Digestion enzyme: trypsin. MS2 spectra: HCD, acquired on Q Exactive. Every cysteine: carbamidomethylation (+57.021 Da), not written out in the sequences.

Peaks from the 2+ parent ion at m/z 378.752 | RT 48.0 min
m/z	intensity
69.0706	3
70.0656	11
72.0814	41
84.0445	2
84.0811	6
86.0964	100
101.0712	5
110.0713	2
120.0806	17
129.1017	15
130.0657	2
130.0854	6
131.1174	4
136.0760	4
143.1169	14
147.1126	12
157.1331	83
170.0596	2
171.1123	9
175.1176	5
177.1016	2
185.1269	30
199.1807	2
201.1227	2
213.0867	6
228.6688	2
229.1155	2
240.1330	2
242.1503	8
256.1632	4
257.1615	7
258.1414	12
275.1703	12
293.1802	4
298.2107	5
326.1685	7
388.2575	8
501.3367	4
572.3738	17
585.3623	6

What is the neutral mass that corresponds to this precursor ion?
It is 755.489 Da, since (m/z − 1.00728) × 2 gives that value.

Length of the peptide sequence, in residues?
Number of residues: 7.

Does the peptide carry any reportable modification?
None.

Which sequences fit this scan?
  AIALIQK, probability 99%

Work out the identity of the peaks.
{"147.1126": "y1", "275.1703": "y2", "388.2575": "y3", "501.3367": "y4", "572.3738": "y5", "185.1269": "b2", "256.1632": "b3", "129.1017": "y1-H2O", "130.0854": "y1-NH3", "257.1615": "y2-H2O", "258.1414": "y2-NH3", "157.1331": "a2", "242.1503": "int. IQ", "298.2107": "int. IAL", "84.0445": "imm. Q-NH3", "84.0811": "imm. K-NH3", "86.0964": "imm. L/I", "101.0712": "imm. Q"}

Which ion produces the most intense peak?
That peak, m/z 86.0964, is imm. L/I: the immonium ion of leucine or isoleucine.